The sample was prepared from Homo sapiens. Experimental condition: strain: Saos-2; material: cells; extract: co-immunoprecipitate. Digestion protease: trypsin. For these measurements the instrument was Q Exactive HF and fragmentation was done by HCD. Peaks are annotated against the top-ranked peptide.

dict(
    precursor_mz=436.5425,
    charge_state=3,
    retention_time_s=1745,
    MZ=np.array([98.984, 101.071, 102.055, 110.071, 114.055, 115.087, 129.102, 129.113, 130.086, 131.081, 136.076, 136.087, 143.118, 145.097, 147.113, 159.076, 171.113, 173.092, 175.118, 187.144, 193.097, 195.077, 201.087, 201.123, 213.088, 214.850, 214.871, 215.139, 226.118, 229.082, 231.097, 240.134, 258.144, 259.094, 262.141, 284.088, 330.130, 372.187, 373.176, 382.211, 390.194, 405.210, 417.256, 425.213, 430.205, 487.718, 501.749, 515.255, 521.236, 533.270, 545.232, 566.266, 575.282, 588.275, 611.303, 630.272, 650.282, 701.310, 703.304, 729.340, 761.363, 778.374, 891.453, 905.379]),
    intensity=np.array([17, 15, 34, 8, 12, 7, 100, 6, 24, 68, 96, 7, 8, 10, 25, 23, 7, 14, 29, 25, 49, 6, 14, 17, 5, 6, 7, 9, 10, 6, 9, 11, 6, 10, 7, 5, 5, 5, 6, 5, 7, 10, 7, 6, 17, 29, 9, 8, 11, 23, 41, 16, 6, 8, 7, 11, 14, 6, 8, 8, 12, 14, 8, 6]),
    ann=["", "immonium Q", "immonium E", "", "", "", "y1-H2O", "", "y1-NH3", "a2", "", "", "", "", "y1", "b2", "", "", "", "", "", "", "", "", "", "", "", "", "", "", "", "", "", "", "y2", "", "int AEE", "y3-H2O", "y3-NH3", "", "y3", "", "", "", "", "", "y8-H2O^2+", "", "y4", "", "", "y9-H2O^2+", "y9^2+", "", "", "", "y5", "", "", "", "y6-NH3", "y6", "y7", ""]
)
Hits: {"SAEELKEMQDK": 0.99}
Modifications: none; Calculated monoisotopic mass: 1306.6075 Da; Precursor error: -1.4 ppm; Matched intensity: 40%; Bonds covered: 8 of 10; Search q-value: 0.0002; Source protein: Structural maintenance of chromosomes protein 2 (SMC2, O95347); Protein positions: 249-259; Measured neutral mass: 1306.606 Da; Order not shown by the fragments: S1-A2